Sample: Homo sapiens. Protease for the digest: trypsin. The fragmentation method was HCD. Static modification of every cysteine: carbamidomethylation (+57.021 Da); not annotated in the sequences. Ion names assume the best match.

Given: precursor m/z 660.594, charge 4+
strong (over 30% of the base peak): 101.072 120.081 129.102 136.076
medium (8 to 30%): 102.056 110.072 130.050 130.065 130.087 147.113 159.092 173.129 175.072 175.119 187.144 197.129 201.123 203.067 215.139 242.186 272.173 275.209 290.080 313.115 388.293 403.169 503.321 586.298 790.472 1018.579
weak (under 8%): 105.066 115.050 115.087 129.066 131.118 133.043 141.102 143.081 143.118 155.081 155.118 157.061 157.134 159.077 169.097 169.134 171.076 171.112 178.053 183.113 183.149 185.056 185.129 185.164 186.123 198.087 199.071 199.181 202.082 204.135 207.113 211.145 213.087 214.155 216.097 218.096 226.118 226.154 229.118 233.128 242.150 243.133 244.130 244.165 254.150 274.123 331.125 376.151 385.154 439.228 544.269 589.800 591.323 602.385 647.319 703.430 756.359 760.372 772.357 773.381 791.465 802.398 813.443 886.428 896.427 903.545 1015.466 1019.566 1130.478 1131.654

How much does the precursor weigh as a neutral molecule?
2638.347 Da, calculated as (m/z − 1.00728) × 4.

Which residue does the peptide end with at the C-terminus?
Lysine, K.

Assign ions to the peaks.
ion	m/z
y1	147.113
y2	275.209
y3	388.293
y4	503.321
y5	602.385
y6	703.430
y7	790.472
y8	903.545
y9	1018.579
y10	1131.654
b2	203.067
b3	331.125
y1-18	129.102
y1-17	130.087
b2-18	185.056
b3-18	313.115
b13-18(2+)	802.398
a2	175.072
Q immonium	101.072
E immonium	102.056
C(cam) immonium	133.043
Y immonium	136.076

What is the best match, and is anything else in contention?
DSQICELKYDKQIDLSTVDLKK (99%)

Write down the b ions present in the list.
b2 and b3.

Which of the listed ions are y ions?
y1, y2, y3, y4, y5, y6, y7, y8, y9 and y10.

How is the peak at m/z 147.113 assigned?
The ion at m/z 147.113 is y1, corresponding to the last residue (K), charge 1+.

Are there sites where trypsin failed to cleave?
The count is 3, after K8, K11 and K21.